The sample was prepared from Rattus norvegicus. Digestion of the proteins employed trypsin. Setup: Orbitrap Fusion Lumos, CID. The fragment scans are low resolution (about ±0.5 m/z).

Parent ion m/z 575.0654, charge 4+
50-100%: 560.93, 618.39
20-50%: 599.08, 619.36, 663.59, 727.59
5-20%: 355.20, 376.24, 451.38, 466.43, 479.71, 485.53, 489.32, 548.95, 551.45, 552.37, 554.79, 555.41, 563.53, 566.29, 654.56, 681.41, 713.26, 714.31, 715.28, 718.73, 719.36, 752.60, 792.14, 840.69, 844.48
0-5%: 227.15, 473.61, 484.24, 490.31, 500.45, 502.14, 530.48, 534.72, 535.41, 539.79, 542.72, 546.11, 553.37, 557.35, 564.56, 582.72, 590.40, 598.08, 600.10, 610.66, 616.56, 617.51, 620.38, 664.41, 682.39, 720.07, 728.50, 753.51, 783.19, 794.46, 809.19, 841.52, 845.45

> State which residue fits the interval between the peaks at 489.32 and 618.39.
Subtraction gives 129.07, which matches the residue mass of glutamate (E) (129.04).

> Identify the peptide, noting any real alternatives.
* (+304.21)-ALEPEQEAGHHIETK(+304.21) (0.99)

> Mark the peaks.
451.38 is y1+, 552.37 is y2+, 681.41 is y3+, 794.46 is y4+, 563.53 is y7++, 599.08 is y8++, 663.59 is y9++, 727.59 is y10++, 485.53 is y10+++, 840.69 is y12++, 560.93 is y12+++, 376.24 is b1+, 489.32 is b2+, 618.39 is b3+, 844.48 is b5+, 752.60 is b11++, 654.56 is y9-H2O++, 490.31 is b2+ iso1, 553.37 is y2+ iso1, 619.36 is b3+ iso1, 682.39 is y3+ iso1, 845.45 is b5+ iso1

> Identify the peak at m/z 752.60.
That's b11++ at m/z 752.60, in other words the first 11 residues (ALEPEQEAGHH), charge 2+.

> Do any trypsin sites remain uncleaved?
The peptide contains none.

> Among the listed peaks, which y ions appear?
y1, y2, y3, y4, y7, y8, y9, y10 and y12.

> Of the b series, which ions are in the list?
b1, b2, b3, b5 and b11.